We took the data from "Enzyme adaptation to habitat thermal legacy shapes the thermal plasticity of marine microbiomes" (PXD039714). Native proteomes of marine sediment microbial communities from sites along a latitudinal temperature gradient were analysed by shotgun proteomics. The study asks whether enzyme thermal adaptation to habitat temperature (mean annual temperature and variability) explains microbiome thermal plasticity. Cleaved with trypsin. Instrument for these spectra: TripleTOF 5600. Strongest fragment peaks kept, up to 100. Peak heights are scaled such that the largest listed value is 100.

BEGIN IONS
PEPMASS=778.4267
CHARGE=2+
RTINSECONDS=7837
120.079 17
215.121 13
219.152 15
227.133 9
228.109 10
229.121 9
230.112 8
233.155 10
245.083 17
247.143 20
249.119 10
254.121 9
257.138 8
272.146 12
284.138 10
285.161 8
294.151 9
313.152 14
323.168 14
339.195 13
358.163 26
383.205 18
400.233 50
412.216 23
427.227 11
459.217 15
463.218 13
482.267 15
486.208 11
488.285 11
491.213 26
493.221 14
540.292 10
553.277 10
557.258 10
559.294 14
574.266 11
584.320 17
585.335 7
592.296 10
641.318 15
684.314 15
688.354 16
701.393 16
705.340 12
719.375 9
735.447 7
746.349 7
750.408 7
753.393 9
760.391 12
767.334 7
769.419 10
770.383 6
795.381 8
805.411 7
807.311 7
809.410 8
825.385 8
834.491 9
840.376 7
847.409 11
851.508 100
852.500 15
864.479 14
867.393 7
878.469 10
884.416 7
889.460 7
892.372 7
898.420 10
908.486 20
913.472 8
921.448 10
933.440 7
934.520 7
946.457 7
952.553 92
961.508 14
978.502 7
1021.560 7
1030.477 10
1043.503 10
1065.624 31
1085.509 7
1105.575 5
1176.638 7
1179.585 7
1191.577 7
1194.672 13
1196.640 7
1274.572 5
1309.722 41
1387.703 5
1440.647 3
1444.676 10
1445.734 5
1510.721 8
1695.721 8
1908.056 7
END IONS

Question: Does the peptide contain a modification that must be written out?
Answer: None.

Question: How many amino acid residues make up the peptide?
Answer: Length: 13 residues.

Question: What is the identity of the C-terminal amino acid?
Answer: Arginine (R)

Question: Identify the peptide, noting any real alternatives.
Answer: FVDEITPIQIPQR (confident)

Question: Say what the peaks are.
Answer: 851.51: y7; 952.55: y8; 400.23: y3; 1309.72: y11; 1065.62: y9; 491.21: b4; 247.14: b2; 383.21: y3-NH3; 120.08: F immonium; 219.15: a2; 463.22: a4; 1194.67: y10; 705.34: b6; 769.42: precursor-H2O^2; 834.49: y7-NH3